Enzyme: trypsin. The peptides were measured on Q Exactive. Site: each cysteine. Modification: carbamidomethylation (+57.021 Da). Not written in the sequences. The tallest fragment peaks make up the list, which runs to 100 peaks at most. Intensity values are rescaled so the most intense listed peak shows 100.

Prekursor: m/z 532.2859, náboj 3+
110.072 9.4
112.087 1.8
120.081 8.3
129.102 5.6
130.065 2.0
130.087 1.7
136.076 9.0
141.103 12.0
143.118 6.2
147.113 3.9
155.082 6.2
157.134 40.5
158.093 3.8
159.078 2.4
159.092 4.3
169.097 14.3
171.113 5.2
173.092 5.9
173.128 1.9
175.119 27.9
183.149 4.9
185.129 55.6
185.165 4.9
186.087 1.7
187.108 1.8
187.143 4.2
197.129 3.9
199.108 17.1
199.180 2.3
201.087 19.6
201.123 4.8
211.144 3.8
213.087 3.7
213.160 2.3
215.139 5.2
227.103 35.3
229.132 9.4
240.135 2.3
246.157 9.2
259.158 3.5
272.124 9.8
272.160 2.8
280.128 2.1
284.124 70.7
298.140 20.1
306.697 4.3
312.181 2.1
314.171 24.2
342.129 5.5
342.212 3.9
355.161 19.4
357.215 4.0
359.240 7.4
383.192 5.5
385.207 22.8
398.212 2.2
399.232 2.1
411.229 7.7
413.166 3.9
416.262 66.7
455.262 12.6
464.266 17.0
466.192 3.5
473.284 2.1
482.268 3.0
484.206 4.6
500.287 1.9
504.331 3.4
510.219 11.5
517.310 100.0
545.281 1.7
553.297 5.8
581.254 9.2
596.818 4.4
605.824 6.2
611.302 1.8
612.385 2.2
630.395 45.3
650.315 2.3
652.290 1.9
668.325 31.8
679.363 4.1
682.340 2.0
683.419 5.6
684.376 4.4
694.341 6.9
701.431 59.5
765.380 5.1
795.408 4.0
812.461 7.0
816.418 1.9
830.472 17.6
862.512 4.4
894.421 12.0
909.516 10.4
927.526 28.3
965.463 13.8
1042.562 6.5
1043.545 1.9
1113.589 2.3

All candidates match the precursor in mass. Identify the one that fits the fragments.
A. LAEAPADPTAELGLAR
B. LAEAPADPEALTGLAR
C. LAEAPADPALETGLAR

B. Matched b and y fragment ions: 17 for A, 22 for B and 19 for C.

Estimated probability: 99%
Explained peaks: y(1) = 175.119 | y(2) = 246.157 | y(3) = 359.240 | y(4) = 416.262 | y(5) = 517.310 | y(5)^2 = 259.158 | y(6) = 630.395 | y(7) = 701.431 | y(8) = 830.472 | y(9) = 927.526 | y(9)^2 = 464.266 | y(10) = 1042.562 | y(11) = 1113.589 | y(12)^2 = 605.824 | b(2) = 185.129 | b(3) = 314.171 | b(4) = 385.207 | b(6) = 553.297 | b(7) = 668.325 | b(8) = 765.380 | b(9) = 894.421 | b(10) = 965.463 | y(1)-17 = 158.093 | y(2)-17 = 229.132 | y(3)-17 = 342.212 | y(4)-17 = 399.232 | y(5)-17 = 500.287 | y(6)-18 = 612.385 | y(6)-18^2 = 306.697 | y(7)-18 = 683.419 | y(8)-18 = 812.461 | y(9)-18 = 909.516 | y(9)-18^2 = 455.262 | y(12)-18^2 = 596.818 | b(7)-18 = 650.315 | a(2) = 157.134 | a(4) = 357.215 | internal-AP-28 = 141.103 | internal-GL-28 = 143.118 | internal-TG = 159.078 | internal-AP = 169.097 | internal-GL = 171.113 | internal-AE-28 = 173.092 | internal-LT-28 = 187.143 | internal-LT-18 = 197.129 | internal-PE-28 = 199.108 | internal-AE = 201.087 | internal-DP = 213.087 | internal-LT = 215.139 | internal-PE = 227.103 | internal-APA = 240.135 | internal-AEA = 272.124 | internal-LTG = 272.160 | internal-EAP-18 = 280.128 | internal-PAD = 284.124 | internal-EAP = 298.140 | internal-DPE = 342.129 | internal-APAD = 355.161 | internal-ADPE = 413.166 | internal-PADPE = 510.219 | internal-PADPEA = 581.254 | imm(R-17) = 112.087